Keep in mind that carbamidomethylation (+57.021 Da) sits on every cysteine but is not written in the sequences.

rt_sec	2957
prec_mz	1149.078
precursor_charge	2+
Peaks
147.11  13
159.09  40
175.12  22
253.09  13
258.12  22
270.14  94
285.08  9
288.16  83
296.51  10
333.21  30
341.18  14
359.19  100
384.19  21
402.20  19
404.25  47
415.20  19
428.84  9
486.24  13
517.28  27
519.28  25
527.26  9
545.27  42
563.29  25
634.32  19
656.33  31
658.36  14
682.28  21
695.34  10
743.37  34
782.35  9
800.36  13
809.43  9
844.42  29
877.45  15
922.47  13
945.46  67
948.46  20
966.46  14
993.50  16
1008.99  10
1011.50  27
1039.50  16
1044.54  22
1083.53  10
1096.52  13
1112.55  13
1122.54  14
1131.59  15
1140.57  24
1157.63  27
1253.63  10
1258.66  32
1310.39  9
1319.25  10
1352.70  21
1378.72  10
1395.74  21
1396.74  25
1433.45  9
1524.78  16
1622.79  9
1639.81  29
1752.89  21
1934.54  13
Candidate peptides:
1. SSLAWLDEHTLVTTSHDASVK: 0.99
PTMs: none | Calculated mass: 2296.1335 Da | Matched intensity: 74% | Precursor neutral mass: 2296.141 Da | Stretches of unproven order: S1-L3, S19-V20
Labelled peaks: y1 147.11; y3 333.21; y4 404.25; y5 519.28; y6 656.33; y7 743.37; y8 844.42; y9 945.46; y10 1044.54; y11 1157.63; y12 1258.66; y13 1395.74; y14 1524.78; y15 1639.81; y16 1752.89; b3 288.16; b4 359.19; b5 545.27; b6 658.36; b9 1039.50; b11 1253.63; b12 1352.70; y13-NH3 1378.72; y15-NH3 1622.79; b3-H2O 270.14; b4-H2O 341.18; b5-H2O 527.26; b10-H2O 1122.54; a5 517.28; a9 1011.50; precursor-NH3²⁺ 1140.57; int. HD 253.09; int. AW 258.12; int. WLD 415.20; int. AWLD 486.24; W immonium 159.09; y13 isotope 1396.74

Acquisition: This one is from Homo sapiens. Recorded for this sample: clinical group: histologically normal; time: adult; material: monocytes; extract: basic reversed-phase peptide fractionation; method: basic reversed-phase fractionation, LTQ Orbitrap Elite; fraction: 27. Fragment ions were generated by HCD.